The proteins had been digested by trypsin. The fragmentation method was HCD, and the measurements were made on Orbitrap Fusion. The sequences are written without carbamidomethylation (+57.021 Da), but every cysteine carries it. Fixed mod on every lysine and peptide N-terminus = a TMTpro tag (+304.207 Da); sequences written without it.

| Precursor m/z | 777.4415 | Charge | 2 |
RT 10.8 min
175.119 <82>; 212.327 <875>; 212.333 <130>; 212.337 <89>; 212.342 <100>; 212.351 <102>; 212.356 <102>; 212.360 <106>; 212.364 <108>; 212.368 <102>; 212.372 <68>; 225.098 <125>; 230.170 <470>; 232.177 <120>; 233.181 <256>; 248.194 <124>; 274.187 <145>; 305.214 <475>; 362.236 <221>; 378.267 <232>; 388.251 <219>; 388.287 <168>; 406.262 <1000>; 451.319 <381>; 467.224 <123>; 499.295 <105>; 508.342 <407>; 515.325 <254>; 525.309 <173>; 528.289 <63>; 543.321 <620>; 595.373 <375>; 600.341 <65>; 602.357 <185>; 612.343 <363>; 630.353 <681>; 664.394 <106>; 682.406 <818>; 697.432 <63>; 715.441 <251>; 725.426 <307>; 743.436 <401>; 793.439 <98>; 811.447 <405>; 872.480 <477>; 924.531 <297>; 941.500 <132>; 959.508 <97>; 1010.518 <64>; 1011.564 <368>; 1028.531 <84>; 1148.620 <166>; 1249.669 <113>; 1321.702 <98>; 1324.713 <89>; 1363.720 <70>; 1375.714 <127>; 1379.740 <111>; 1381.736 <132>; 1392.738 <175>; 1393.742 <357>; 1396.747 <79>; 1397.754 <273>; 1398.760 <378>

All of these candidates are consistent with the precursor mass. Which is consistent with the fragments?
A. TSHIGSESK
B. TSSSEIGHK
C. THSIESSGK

Candidate C, THSIESSGK. b and y ions matched: 7 for A, 3 for B and 14 for C.

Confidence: 99%
Peak identities: HS internal (225.10), whole tag (305.21), a_1+ (378.27), b_1+ (406.26), y_1+ (451.32), HSIE internal (467.22), y_2+ (508.34), a_2+ (515.33), b_2-H2O+ (525.31), b_2+ (543.32), y_3+ (595.37), a_3+ (602.36), b_3-H2O+ (612.34), b_3+ (630.35), y_4-H2O+ (664.39), y_4+ (682.41), a_4+ (715.44), b_4-H2O+ (725.43), b_4+ (743.44), y_5-H2O+ (793.44), y_5+ (811.45), b_5+ (872.48), y_6+ (924.53), b_6-H2O+ (941.50), b_6+ (959.51), y_7+ (1011.56), b_7-H2O+ (1028.53), y_8+ (1148.62)